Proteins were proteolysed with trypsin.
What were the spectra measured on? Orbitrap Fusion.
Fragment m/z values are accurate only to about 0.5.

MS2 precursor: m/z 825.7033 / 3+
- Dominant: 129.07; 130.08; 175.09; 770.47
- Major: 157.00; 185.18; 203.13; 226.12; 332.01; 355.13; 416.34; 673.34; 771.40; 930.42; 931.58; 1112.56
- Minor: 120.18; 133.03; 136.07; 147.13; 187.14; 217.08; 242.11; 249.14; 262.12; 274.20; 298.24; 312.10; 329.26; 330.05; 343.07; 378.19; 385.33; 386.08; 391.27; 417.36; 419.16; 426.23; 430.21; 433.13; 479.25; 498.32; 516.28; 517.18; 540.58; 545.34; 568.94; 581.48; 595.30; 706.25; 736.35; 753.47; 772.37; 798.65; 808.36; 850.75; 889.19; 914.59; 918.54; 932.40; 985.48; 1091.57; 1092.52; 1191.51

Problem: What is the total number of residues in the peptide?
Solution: 21 residues in total.

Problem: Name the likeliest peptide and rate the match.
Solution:
* TTTDDFFKDVNTC(+57.02)C(+57.02)PQEAAVR [firm]

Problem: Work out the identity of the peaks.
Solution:
* 274.20 = y2
* 416.34 = y4
* 545.34 = y5
* 673.34 = y6
* 770.47 = y7
* 930.42 = y8
* 1191.51 = y10
* 203.13 = b2
* 419.16 = b4
* 185.18 = b2-18
* 175.09 = y1 or a2
* 120.18 = immonium F
* 771.40 = y7 M+1

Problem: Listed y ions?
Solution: y2, y4, y5, y6, y7, y8 and y10.

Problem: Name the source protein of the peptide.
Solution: RCR-type E3 ubiquitin transferase (Mycbp2, A0A8I6A2N3), residues 2696 to 2716; it is shared, with other genes numbering 1.